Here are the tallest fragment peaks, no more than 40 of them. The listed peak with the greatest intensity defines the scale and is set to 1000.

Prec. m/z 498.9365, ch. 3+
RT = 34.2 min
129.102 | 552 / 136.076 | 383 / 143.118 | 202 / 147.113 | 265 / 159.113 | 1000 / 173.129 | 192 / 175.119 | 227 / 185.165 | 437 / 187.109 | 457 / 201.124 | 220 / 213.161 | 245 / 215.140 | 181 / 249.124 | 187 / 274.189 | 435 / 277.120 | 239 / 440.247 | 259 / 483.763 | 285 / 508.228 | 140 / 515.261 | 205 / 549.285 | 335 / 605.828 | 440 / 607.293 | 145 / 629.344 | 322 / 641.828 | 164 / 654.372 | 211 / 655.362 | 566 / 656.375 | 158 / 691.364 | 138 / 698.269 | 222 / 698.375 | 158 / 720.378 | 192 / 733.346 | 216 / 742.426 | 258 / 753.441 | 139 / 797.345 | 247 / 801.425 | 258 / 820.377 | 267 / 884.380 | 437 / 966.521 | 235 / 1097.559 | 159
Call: VADDLDLVKHDVR
Estimated confidence: 0.80
Alternative assignments: n/a
Neutral mass: 1493.788 Da
Assignments: 175.119 y1; 274.189 y2; 654.372 y5; 753.441 y6; 698.375 y12 2+; 143.118 a2

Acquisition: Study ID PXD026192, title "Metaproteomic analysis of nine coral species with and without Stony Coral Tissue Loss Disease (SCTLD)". Sample conditions: organism: Pseudodiploria clivosa; material: coral nubbin (tissue with skeleton). The protease here was trypsin. MS/MS acquired on Orbitrap Fusion Lumos.